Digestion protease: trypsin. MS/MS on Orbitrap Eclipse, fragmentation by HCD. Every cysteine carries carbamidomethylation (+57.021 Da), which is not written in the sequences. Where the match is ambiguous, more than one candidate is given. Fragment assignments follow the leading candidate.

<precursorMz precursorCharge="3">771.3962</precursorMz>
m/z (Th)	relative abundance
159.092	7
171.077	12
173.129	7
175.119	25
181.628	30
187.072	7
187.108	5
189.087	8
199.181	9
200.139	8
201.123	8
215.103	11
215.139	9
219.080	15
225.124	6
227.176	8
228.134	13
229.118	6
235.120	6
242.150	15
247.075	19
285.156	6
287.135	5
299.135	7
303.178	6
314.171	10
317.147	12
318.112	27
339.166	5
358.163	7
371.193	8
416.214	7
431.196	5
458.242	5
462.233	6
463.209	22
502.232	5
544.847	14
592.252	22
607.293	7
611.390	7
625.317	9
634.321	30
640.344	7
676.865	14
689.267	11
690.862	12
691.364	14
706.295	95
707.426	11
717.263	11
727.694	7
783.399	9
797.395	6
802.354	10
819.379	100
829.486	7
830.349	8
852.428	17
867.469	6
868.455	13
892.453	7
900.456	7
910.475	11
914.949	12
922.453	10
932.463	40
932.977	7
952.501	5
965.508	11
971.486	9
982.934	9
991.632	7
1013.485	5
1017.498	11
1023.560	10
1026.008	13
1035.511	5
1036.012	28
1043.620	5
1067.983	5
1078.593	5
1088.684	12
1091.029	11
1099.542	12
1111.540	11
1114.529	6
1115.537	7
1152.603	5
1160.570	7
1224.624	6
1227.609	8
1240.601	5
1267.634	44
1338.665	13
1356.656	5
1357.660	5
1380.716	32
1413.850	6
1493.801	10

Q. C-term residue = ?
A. Arginine, symbol R.

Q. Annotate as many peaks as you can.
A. y1 at 175.119 | y3 at 303.178 | y4 at 463.209 | y5 at 592.252 | y6 at 706.295 | y7 at 819.379 | y8 at 932.463 | y10 at 1160.570 | y15(2+) at 900.456 | b2 at 189.087 | b3 at 317.147 | b4 at 416.214 | b7 at 797.395 | b8 at 910.475 | b9 at 1023.560 | b10 at 1152.603 | b11 at 1267.634 | b11(2+) at 634.321 | b12 at 1380.716 | b12(2+) at 690.862 | b13 at 1493.801 | y6-NH3 at 689.267 | y7-NH3 at 802.354 | b2-H2O at 171.077 | b3-H2O at 299.135 | b11-H2O(2+) at 625.317 | int. LL-CO at 199.181 | int. QV-CO at 200.139 | int. DL-CO at 201.123 | int. LL at 227.176 | int. QV at 228.134 | int. DL at 229.118 | int. PH at 235.120 | int. LED at 358.163 | b12(2+) iso1 at 691.364

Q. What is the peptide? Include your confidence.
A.
#1 STQVPHFLLEDLLLNECGAR (confidence 99%)

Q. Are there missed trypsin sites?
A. Count: 0.

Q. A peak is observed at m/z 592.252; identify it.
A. You are looking at y5 at m/z 592.252, which corresponds to the last 5 residues (ECGAR), charge 1+.